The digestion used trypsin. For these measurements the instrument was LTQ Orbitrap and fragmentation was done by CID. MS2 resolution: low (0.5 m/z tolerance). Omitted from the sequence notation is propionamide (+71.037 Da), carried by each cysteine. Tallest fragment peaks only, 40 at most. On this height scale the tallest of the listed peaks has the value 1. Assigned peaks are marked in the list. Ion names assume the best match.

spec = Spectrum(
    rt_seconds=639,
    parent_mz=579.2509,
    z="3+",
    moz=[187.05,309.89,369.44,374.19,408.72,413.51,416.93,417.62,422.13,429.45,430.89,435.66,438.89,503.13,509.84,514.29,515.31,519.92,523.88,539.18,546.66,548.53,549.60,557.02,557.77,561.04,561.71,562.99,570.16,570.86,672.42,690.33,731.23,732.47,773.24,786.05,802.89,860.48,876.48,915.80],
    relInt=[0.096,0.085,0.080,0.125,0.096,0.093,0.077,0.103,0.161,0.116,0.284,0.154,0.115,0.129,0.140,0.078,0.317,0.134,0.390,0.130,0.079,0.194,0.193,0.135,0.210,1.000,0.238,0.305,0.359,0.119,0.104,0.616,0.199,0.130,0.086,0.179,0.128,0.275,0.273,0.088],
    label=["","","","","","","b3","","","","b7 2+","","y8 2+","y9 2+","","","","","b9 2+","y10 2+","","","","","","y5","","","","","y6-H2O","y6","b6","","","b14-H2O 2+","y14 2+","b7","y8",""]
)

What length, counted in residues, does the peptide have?
The peptide is 15 residues long.

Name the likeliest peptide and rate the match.
MERENAEDAEVKDAE
Confidence in the match: confident, 99%
Other contenders: none in contention

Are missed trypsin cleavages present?
It contains 2, located after R3 and K12.

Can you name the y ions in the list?
y5, y6, y8, y9, y10 and y14.